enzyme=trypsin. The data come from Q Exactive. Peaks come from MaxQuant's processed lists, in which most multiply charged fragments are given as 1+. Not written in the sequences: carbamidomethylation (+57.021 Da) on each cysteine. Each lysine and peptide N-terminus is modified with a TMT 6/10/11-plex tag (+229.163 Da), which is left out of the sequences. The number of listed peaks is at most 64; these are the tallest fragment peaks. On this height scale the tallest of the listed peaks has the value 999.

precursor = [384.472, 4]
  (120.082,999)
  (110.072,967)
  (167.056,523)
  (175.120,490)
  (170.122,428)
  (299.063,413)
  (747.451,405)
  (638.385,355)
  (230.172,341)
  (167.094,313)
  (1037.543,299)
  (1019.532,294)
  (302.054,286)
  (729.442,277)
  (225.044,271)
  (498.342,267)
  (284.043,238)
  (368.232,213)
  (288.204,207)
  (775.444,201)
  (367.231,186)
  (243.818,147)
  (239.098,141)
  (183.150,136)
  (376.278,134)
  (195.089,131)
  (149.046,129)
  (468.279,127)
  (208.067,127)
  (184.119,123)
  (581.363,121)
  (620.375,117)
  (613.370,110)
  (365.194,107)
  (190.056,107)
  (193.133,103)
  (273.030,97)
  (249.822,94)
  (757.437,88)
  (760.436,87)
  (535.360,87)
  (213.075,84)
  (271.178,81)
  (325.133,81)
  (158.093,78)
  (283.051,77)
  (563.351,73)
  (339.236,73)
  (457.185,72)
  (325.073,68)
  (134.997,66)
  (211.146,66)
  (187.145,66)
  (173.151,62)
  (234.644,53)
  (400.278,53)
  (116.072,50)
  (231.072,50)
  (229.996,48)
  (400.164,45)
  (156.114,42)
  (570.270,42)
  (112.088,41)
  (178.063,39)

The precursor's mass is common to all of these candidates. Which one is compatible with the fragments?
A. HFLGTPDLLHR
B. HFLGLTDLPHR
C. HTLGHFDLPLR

Answer: C
b and y ions matched: 3 for A, 3 for B and 14 for C.

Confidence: 99%
Peaks accounted for: immonium F = 120.08, immonium H = 110.07, y1 = 175.12, a5 = 747.45, b4 = 638.39, whole tag = 230.17, internal-GH-28 = 167.09, b7 = 1037.54, b7-18 = 1019.53, y4 = 498.34, y3-17 = 368.23, y2 = 288.20, b5 = 775.44, b1 = 367.23, internal-LP-28 = 183.15, internal-GH = 195.09, b2 = 468.28, b1(2+) = 184.12, b3 = 581.36, b4-18 = 620.38, y5 = 613.37, y3(2+) = 193.13, b5-18 = 757.44, y6 = 760.44, y2-17 = 271.18, y1-17 = 158.09, b3-18 = 563.35, a1 = 339.24, internal-GHFD = 457.19, internal-LP = 211.15, b2(2+) = 234.64, internal-HFD = 400.16, immonium R-17 = 112.09